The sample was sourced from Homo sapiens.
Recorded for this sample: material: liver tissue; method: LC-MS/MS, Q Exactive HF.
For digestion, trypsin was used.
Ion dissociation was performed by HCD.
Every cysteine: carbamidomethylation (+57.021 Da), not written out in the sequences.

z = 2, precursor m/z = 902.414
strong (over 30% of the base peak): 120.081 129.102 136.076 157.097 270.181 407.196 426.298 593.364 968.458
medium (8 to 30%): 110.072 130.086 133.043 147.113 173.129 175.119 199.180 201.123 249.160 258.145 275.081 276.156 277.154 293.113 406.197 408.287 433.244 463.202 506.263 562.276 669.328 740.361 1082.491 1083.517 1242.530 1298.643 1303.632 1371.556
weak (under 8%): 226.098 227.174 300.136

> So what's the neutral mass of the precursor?
The expression (m/z − 1.00728) × 2 evaluates to 1802.813 Da.

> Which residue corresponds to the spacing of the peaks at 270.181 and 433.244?
Observed difference: 163.063. Matching residue: tyrosine (Y). Residue mass: 163.063.

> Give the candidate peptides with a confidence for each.
[Carbamyl]-LLYECNPMAYVMEK (0.99)

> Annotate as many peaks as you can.
y1+ +K at 147.113; y2+ +E at 276.156; y3+ +M at 407.196; y4+ +V at 506.263; y5+ +Y at 669.328; y6+ +A at 740.361; y8+ +PM at 968.458; y9+ +N at 1082.491; y10+ +C at 1242.530; b1+ +[Carbamyl]-L at 157.097; b2+ +L at 270.181; b3+ +Y at 433.244; y1-NH3+ at 130.086; y2-H2O+ at 258.145; a1+ at 129.102; int(LY-CO) at 249.160; int(CN) at 275.081; int(LY) at 277.154; int(YE) at 293.113; int(PMA) at 300.136; int(LYE) at 406.197; int(PMAY) at 463.202; immonium C(cam) at 133.043; immonium Y at 136.076

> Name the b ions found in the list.
b1, b2 and b3.

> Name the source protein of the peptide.
Fructose-1,6-bisphosphatase 1 (FBP1, P09467), residues 278 to 291.